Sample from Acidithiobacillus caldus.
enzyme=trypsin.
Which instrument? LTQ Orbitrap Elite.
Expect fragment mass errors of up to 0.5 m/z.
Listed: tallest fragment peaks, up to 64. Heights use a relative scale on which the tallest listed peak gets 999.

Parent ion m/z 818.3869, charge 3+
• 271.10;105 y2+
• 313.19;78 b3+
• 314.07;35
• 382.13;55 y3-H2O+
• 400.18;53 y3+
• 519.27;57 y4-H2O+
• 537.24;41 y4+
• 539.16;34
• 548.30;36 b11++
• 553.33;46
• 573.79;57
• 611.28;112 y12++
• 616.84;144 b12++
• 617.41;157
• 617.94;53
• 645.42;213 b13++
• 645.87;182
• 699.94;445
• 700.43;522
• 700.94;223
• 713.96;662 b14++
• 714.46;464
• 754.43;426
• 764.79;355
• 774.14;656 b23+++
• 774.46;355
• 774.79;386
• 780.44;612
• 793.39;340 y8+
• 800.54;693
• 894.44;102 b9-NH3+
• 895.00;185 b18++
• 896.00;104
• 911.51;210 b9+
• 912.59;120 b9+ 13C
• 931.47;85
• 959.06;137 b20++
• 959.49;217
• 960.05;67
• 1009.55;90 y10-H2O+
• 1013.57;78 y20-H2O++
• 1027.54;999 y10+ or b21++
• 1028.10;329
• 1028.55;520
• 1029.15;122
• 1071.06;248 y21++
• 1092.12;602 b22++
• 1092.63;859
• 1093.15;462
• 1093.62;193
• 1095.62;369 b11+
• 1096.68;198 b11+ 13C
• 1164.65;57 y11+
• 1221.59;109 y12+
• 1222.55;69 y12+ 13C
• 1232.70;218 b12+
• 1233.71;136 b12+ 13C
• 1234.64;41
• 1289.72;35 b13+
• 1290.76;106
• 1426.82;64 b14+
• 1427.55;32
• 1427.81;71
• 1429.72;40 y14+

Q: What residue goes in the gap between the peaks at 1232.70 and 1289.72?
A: The gap comes to 57.02. The residue that fits is glycine (G), residue mass 57.02.

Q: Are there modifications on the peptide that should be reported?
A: No modification to report.

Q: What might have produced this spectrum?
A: GVRPATAEELAHGHPHGAGAHEHD (confidence 99%)

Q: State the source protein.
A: Peptidyl-prolyl cis-trans isomerase (BAE27_13135, A0A1E7YJU2), residues 138 to 161.

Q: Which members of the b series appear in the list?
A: b3, b9, b11, b12, b13, b14, b18, b20, b22 and b23.